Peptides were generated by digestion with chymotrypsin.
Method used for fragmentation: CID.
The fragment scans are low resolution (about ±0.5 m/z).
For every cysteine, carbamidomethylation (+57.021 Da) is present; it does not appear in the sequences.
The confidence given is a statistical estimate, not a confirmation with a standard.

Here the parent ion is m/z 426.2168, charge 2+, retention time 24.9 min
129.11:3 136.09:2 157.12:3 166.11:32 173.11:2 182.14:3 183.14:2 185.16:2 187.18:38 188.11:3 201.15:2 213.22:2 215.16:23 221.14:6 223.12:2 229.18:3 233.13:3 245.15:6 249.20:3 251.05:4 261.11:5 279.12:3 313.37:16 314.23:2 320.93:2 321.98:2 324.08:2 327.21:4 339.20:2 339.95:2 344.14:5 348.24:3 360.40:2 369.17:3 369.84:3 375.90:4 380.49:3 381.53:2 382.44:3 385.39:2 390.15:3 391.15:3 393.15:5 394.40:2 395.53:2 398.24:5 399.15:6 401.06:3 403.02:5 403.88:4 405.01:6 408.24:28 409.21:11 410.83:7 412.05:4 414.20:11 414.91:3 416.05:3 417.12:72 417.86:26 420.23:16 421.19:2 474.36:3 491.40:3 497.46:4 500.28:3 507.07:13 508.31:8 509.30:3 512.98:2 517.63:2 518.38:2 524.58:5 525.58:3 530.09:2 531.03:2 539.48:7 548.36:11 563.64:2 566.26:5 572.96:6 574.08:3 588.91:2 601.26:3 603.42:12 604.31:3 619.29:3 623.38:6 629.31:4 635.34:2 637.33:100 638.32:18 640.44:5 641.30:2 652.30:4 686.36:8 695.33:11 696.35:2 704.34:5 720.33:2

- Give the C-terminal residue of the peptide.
  Phenylalanine (F)

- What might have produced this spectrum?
  TLEREGF, probability 98%

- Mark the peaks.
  [(166.11, "y1 +F"), (223.12, "y2 +G"), (637.33, "y5 +ERE"), (215.16, "b2 +TL"), (500.28, "b4 +ER"), (629.31, "b5 +E"), (686.36, "b6 +G"), (619.29, "y5-H2O"), (187.18, "a2"), (417.12, "precursor-H2O++"), (638.32, "y5 M+1")]

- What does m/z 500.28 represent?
  The signal at m/z 500.28 corresponds to b4, namely the first 4 residues (TLER), charge 1+.